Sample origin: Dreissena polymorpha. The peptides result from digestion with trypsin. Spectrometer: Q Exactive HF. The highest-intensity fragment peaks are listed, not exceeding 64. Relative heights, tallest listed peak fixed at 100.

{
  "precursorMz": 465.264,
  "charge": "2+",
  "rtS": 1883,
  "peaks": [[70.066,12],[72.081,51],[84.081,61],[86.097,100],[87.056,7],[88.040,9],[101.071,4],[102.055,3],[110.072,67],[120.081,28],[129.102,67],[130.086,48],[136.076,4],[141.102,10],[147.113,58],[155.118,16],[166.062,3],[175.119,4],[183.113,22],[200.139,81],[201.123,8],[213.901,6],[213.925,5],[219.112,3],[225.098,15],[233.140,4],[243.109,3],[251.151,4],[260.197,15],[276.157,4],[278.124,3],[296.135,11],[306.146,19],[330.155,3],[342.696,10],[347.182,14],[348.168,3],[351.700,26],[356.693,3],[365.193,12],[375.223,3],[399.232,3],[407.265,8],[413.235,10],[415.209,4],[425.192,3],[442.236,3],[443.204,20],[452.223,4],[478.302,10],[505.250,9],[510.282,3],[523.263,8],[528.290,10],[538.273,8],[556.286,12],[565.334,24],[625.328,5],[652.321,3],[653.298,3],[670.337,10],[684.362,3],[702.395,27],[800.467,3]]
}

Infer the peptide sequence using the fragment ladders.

The precursor ion at m/z 465.264 carries charge 2+, so its neutral mass is 928.513 Da.

y-ion series, C-terminus onward, starting at 19.018 (water plus a proton):
y1 147.113: +128.095 = K
y2 260.197: +113.084 = L/I
y3 407.265: +147.068 = F
y4 478.302: +71.037 = A
y5 565.334: +87.032 = S
y6 702.395: +137.061 = H
Last y -> MH+ (whole peptide): 227.13 = perhaps A + R, or L/I + N, or Q + V (order unknown)

From the N-terminus, the b series, with one proton (1.007) as its origin:
b 365.193: +364.186 = an unread stretch
b 452.223: +87.030 = S
b 523.263: +71.040 = A
b 670.337: +147.074 = F
Last b -> MH+ - H2O (whole peptide): 241.17 = perhaps K + L/I (order unknown)

Result: <227.13>HSAFLK, incomplete where a mass is shown. Leu and Ile weigh the same, so both are written L.

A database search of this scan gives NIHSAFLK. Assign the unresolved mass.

- NI: calculated 227.127, observed 227.13
Calculated mass 928.513 Da; observed 928.513 Da.

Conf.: 99%
Labelled peaks: {"imm. K-NH3": 84.081, "imm. L/I": 86.097, "a1": 87.056, "imm. H": 110.072, "imm. F": 120.081, "y1-H2O": 129.102, "y1-NH3": 130.086, "y1": 147.113, "a2": 200.139, "internal AF": 219.112, "internal HS": 225.098, "internal IH": 251.151, "y2": 260.197, "internal HSA-H2O": 278.124, "internal HSA": 296.135, "internal SAF": 306.146, "y6-H2O++": 342.696, "b3-H2O": 347.182, "b3-NH3": 348.168, "y6++": 351.700, "b3": 365.193, "y3": 407.265, "internal HSAF": 443.204, "b4": 452.223, "y4": 478.302, "b5-H2O": 505.250, "b5": 523.263, "y5": 565.334, "b6-H2O": 652.321, "b6-NH3": 653.298, "b6": 670.337, "y6": 702.395}